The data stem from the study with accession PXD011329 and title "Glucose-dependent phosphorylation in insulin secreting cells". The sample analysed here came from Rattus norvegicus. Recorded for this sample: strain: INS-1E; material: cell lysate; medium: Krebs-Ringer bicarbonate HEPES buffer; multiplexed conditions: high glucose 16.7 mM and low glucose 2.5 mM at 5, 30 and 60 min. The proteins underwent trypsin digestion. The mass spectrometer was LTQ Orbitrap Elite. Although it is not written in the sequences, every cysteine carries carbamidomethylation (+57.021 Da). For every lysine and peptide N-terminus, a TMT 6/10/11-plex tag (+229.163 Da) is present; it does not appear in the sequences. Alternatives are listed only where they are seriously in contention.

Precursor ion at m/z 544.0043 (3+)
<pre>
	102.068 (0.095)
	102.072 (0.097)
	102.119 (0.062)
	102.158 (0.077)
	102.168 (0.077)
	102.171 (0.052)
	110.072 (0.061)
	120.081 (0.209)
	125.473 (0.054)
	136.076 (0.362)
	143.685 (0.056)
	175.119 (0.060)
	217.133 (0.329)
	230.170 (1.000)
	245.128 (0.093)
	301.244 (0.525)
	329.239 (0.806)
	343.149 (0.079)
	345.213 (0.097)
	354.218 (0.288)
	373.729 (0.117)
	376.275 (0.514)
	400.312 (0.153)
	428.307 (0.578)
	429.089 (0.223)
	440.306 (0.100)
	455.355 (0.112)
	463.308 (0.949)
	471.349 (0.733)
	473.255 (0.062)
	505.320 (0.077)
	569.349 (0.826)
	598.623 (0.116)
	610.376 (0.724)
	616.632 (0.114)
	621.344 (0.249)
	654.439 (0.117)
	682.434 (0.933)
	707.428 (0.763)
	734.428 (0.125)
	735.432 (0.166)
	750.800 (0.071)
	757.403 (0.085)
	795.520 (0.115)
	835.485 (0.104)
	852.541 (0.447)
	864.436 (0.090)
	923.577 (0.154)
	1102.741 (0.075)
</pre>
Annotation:
imm(F)	120.08
internal PF-CO	217.13
whole tag	230.17
internal PF	245.13
y4-H2O++	345.21
y4++	354.22
y1	376.28
b2	440.31
y2	463.31
b3	569.35
y3	610.38
a4	654.44
b4	682.43
y4	707.43
b5	795.52
y6	835.49
b6	852.54
b7	923.58
Sequence: PIEIIGAPFSK, probability 0.99
Molecular formula: C72[13C]8H130N14[15N]2O19
Calculated monoisotopic mass: 1628.9907 Da
Error: +0.2 ppm
Bond coverage: 9 of 10
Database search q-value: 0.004
Protein match: Arginase-1 (Arg1, P07824)
Organism: Rattus norvegicus
Neutral mass: 1628.991 Da
Residues the ladder does not order: P1-I2